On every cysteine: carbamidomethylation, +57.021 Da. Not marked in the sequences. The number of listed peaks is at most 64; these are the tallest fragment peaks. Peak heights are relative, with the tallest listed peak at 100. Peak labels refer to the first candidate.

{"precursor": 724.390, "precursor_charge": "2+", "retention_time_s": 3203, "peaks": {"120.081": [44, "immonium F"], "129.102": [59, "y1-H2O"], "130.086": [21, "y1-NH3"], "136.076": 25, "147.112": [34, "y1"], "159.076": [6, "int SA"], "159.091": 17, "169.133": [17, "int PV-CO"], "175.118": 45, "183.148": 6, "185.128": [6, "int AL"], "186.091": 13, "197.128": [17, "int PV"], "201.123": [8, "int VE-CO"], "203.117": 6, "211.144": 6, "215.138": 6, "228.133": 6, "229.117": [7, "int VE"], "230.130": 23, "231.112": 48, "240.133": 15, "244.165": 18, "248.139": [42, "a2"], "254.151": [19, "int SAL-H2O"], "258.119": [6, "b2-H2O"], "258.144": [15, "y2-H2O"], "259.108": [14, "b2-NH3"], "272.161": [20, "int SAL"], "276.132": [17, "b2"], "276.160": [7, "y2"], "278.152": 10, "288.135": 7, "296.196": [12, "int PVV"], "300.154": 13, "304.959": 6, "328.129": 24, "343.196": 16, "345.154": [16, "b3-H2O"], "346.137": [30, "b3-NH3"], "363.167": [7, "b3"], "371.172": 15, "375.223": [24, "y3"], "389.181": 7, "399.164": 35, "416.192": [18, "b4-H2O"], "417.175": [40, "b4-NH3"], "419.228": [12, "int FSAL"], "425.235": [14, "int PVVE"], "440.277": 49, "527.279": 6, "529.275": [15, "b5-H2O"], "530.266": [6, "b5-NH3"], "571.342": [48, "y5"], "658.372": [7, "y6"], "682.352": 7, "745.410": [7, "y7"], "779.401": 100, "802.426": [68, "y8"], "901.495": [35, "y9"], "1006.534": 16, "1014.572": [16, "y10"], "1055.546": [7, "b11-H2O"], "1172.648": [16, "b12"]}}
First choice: QFSALVGSSPVVEK 99%
Mods: none | Share of listed intensity explained: 58% | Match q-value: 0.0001 | Neutral mass: 1446.765 Da | Order taken from the database: Q1-F2, P10-V11

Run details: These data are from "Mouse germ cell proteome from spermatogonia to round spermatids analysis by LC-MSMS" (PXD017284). The material is from Mus musculus. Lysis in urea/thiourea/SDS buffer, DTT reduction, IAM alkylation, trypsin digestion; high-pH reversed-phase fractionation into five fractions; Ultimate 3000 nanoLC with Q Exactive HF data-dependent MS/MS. Sample details: material: male germ cells; fraction: fraction 3. Proteins were subjected to digestion with trypsin. Instrument: Q Exactive HF (fragmentation by HCD).